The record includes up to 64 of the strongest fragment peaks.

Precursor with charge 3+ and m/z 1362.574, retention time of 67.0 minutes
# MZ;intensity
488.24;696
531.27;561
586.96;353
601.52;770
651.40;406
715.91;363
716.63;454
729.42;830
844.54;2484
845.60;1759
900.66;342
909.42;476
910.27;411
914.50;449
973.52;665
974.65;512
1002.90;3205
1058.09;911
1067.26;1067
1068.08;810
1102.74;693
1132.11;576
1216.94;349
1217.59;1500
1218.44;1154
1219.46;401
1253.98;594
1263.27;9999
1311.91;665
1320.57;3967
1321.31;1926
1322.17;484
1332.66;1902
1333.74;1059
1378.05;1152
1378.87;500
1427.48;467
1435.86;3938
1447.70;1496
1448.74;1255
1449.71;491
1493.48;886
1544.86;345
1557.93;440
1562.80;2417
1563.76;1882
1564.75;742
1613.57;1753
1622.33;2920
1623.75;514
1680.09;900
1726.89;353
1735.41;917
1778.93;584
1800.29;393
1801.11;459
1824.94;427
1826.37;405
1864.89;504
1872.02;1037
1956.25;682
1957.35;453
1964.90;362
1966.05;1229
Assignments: {"1002.90": "y17^2", "844.54": "b5", "1562.80": "b11", "1332.66": "b9", "1563.76": "b11 isotope", "1217.59": "b8", "1447.70": "b10", "1448.74": "b10 isotope", "1218.44": "b8 isotope", "1378.05": "y23^2", "1067.26": "y18^2", "1333.74": "b9 isotope", "1058.09": "y18-18^2", "729.42": "b4", "601.52": "b3", "488.24": "b2", "1102.74": "b7", "1956.25": "b31^2", "973.52": "b6", "531.27": "y4", "974.65": "b6 isotope", "909.42": "y15^2", "914.50": "y8", "1824.94": "b13", "651.40": "y11^2", "715.91": "y12^2", "586.96": "y10^2"}
Proposed peptide: (tmt)-EEIQDEEDDDDYVEEGEEEEEEEEGGLRGEK(ac)R
Probability: 0.99
PTMs: a TMT 6/10/11-plex tag on the N-terminus and acetylation on K31
Molecular formula: C162[13C]4H250N41[15N]O78
Theoretical neutral mass: 4084.6992 Da
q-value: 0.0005
From protein: Acidic leucine-rich nuclear phosphoprotein 32 family member E (ANP32E, Q9BTT0)
Residues: 224-255
Protein's organism: Homo sapiens
Neutral mass: 4084.700 Da
Residues the ladder does not order: E1-E2, Y12-V13, G16-E17, G25-R28, G29-K31

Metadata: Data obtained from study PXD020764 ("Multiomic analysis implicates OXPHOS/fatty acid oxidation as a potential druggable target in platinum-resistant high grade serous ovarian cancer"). Source species: Homo sapiens. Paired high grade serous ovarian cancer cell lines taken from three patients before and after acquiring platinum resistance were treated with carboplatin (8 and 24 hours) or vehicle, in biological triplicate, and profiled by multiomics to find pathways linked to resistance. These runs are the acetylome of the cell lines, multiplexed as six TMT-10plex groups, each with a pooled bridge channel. Sample conditions: material: cells; health: high grade serous ovarian cancer; extract: acetyl-lysine peptide enrichment (acetylome); multiplexed conditions: cell line pairs (platinum-sensitive and resistant), carboplatin 8 h, 24 h or vehicle, plus bridge channel. Proteolysis was carried out with trypsin. How were the spectra acquired? On Orbitrap Fusion, using CID. The fragment scans are low resolution (about ±0.5 m/z).